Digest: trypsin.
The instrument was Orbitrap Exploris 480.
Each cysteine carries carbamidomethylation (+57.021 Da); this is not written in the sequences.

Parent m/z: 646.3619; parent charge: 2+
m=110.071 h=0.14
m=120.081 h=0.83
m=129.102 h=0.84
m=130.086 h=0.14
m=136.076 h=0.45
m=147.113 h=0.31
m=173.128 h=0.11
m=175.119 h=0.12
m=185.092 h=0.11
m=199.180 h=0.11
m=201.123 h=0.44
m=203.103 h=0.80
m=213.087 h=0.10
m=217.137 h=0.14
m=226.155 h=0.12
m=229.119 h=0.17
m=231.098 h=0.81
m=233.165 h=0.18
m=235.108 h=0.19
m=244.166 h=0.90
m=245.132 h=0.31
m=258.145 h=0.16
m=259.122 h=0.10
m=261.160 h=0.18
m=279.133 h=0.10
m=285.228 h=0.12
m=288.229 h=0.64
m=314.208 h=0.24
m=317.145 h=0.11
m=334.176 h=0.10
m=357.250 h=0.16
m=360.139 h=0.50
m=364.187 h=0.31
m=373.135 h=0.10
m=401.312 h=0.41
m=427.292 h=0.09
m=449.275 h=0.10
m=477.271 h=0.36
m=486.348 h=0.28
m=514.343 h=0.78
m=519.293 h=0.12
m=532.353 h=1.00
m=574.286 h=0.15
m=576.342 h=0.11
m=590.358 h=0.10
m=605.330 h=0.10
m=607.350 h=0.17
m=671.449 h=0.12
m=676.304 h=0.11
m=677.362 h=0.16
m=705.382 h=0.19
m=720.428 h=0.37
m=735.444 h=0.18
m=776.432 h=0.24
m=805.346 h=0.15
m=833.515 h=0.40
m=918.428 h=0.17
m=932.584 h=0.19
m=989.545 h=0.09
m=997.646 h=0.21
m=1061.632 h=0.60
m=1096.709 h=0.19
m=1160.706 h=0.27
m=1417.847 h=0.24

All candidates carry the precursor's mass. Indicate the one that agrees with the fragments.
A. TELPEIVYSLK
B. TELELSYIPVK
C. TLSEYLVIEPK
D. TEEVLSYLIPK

TEEVLSYLIPK, candidate D.

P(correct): 99%
Peak annotations:
mz,ion
244.166,y2
129.102,y1-H2O
231.098,b2
203.103,a2
1061.632,y9
360.139,b3
136.076,immonium Y
833.515,y7
720.428,y6
477.271,int LSYL
364.187,int LSY
147.113,y1
932.584,y8
357.250,y3
130.086,y1-NH3
226.155,y2-H2O
213.087,b2-H2O